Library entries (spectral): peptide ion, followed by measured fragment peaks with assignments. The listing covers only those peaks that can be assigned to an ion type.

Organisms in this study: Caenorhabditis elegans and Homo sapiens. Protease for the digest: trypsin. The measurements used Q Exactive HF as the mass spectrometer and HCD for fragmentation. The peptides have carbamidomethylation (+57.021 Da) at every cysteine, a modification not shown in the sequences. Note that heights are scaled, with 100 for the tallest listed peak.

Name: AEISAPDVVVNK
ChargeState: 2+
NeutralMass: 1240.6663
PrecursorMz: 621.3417
x: [86.0971,102.0556,129.1025,130.0866,147.1126,173.0924,201.0872,261.1557,312.1552,314.1704,360.2246,385.7247,411.2243,459.2943,510.2925,551.2795,558.3610,770.4413,841.4810,928.5124,1041.5918]
abundance: [100,17,24,7,17,51,91,22,34,12,26,16,30,14,7,10,9,42,13,25,7]
ion: ["L/I immonium","E immonium","y(1)-H2O","y(1)-NH3","y(1)","a(2)","b(2)","y(2)","internal PDV","b(3)","y(3)","y(7)++","internal PDVV","y(4)","internal PDVVV","b(6)-H2O","y(5)","y(7)","y(8)","y(9)","y(10)"]
Reliability: very high, 99%

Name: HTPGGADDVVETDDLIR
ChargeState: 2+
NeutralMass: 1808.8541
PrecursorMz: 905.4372
x: [155.0815,171.1126,175.1190,199.1085,211.1194,212.1035,215.1029,221.1031,239.1140,283.1413,330.1284,398.1671,401.2867,513.1971,516.3132,618.2647,631.3395,732.3904,777.3752,786.3810,836.9025,861.4298,896.4299,960.4988,1059.5685,1174.5920,1289.6213,1360.6462,1417.6787,1474.7050,1553.7384,1571.7550,1672.7943]
abundance: [5,4,14,3,24,4,3,4,94,5,8,9,18,7,14,3,4,10,4,24,5,11,49,17,15,15,8,3,5,11,4,100,3]
ion: ["internal PG","internal TP-CO","y(1)","internal TP","a(2)","internal PGG","internal DV","b(2)-H2O","b(2)","internal PGGA","internal DDV","internal PGGAD","y(3)","internal PGGADD","y(4)","b(7)-H2O","y(5)","y(6)","y(15)-H2O++","y(15)++","y(16)++","y(7)","p-H2O++","y(8)","y(9)","y(10)","y(11)","y(12)","y(13)","y(14)","y(15)-H2O","y(15)","y(16)"]
Reliability: very high, 99%

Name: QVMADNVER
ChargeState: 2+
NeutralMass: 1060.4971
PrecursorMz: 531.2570
x: [84.0450,101.0714,102.0556,104.0534,158.0923,175.1190,200.1395,210.1238,211.1072,228.1343,287.1346,304.1602,341.1624,342.1461,403.2284,517.2733,632.3024,703.3380,834.3785]
abundance: [27,30,21,92,13,97,80,45,10,24,10,11,9,17,13,52,45,69,100]
ion: ["E-H2O immonium","a(1)","E immonium","M immonium","y(1)-NH3","y(1)","a(2)","b(2)-H2O","b(2)-NH3","b(2)","y(2)-NH3","y(2)","b(3)-H2O","b(3)-NH3","y(3)","y(4)","y(5)","y(6)","y(7)"]
Reliability: very high, 99%